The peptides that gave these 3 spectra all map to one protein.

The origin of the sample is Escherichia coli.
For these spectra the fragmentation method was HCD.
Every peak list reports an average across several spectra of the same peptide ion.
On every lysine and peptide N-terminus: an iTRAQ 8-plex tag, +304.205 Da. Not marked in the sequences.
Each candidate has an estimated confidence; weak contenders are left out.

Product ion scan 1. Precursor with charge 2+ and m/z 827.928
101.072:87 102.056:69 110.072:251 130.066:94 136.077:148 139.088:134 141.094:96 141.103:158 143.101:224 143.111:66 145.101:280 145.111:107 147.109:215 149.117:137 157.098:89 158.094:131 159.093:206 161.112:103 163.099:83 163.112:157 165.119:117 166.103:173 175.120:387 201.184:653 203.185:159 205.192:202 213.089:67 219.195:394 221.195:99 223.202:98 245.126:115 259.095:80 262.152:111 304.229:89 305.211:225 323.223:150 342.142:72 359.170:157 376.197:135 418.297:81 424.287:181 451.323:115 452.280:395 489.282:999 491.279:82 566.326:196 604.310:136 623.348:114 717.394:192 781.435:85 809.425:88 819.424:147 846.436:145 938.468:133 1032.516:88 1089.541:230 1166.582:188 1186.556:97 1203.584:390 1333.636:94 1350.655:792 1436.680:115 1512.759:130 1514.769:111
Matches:
1. FNGWELDINSR | 99%
Interpreted peaks:
y(4) 489.282
b(1) 452.280
y(10) 1203.584
y(1) 175.120
y(9) 1089.541
tag ion 305.211
immonium W 159.093
b(2) 566.326
y(6) 717.394
b(7) 1166.582
a(1) 424.287
y(3)-NH3 359.170
parent-NH3++ 819.424
y(7) 846.436
y(5) 604.310
y(3) 376.197
b(5) 938.468
y(1)-NH3 158.094
y(2)-NH3 245.126
b(3) 623.348
y(2) 262.152
y(10)-NH3 1186.556
b(4) 809.425
y(8) 1032.516
a(4) 781.435
immonium E 102.056

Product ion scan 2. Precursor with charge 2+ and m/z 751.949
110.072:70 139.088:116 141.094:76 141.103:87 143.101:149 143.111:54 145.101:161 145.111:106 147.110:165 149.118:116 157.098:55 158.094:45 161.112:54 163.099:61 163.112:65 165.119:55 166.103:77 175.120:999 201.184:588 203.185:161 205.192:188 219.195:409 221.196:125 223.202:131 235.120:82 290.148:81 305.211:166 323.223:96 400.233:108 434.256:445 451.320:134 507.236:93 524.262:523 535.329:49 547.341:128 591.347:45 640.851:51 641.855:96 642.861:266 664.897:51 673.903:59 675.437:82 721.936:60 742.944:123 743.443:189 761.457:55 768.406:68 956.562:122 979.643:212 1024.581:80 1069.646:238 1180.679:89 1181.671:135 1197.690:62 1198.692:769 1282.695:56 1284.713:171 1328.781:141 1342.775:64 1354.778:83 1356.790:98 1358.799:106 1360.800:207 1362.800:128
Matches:
1. ELKPHDR | 98%
Interpreted peaks:
y(1) 175.120
y(4) 524.262
b(1) 434.256
y(6) 1069.646
b(3) 979.643
parent-NH3++ 743.443
tag ion 305.211
b(6) 1328.781
b(2) 547.341
parent-H2O++ 742.944
y(5) 956.562
y(4)-NH3 507.236
y(2) 290.148
immonium H 110.072
b(6)++ 664.897
y(6)++ 535.329
y(1)-NH3 158.094

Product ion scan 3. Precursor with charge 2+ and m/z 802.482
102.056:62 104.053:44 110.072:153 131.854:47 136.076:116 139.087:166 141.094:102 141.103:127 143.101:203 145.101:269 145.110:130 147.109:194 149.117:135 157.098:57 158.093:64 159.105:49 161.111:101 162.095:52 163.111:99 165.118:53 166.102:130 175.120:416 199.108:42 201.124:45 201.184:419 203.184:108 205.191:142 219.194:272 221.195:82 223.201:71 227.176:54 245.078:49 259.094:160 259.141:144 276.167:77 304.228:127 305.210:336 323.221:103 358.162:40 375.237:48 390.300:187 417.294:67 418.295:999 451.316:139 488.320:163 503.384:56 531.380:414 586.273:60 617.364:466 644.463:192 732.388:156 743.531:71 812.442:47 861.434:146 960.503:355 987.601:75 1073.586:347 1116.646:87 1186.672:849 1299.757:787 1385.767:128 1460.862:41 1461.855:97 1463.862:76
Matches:
1. ILIVEDELVTR | 99%
Interpreted peaks:
b(1) 418.295
y(10) 1186.672
y(5) 617.364
y(1) 175.120
b(2) 531.380
y(8) 960.503
y(9) 1073.586
tag ion 305.210
b(3) 644.463
a(1) 390.300
y(4) 488.320
y(6) 732.388
y(7) 861.434
y(2)-NH3 259.141
b(7) 1116.646
y(2) 276.167
b(6) 987.601
b(4) 743.531
y(1)-NH3 158.093
immonium E 102.056
a(2) 503.384
internal-LI 227.176
internal-ED 245.078
y(3) 375.237
internal-VT 201.124
internal-DEL 358.162

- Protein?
  Aerobic respiration control protein ArcA (arcA, P0A9Q1).

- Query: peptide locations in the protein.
  ILIVEDELVTR (6-16), FNGWELDINSR (139-149), ELKPHDR (193-199).

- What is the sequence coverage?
  The protein has 238 residues and they cover 29 of them (12%).